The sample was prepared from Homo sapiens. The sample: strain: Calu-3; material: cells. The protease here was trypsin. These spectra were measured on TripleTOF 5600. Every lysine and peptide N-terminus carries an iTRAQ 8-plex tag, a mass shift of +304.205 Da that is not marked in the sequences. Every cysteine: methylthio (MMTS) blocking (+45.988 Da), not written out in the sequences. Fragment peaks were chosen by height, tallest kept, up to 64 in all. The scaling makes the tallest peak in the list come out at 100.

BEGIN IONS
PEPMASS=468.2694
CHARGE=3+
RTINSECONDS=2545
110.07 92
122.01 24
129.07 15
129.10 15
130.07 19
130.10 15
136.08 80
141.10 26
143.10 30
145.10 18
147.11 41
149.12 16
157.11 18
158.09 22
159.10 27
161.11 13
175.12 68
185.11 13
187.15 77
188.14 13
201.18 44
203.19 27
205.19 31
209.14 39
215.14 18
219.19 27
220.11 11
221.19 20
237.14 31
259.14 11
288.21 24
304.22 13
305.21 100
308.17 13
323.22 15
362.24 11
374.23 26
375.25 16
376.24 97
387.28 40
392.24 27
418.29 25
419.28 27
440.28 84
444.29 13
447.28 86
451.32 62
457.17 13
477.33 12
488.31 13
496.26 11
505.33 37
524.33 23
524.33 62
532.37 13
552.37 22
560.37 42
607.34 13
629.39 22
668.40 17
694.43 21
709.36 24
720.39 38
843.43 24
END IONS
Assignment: AALCAVHVIR
Estimated probability: 0.99
Mods: only the fixed ones | Cleavages seen: 7 of 9 | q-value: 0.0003 | Order not fixed by the main ion series: A5-V6, V8-I9
Ion assignments: [(175.12, "y1 +R"), (387.28, "y3 +VI"), (524.33, "y4 +H"), (694.43, "y6 +AV"), (843.43, "y7 +C"), (376.24, "b1 +A"), (447.28, "b2 +A"), (560.37, "b3 +L"), (709.36, "b4 +C"), (158.09, "y1-NH3"), (419.28, "a2"), (532.37, "a3"), (308.17, "internal AVH"), (457.17, "internal CAVH"), (110.07, "H immonium"), (305.21, "whole tag")]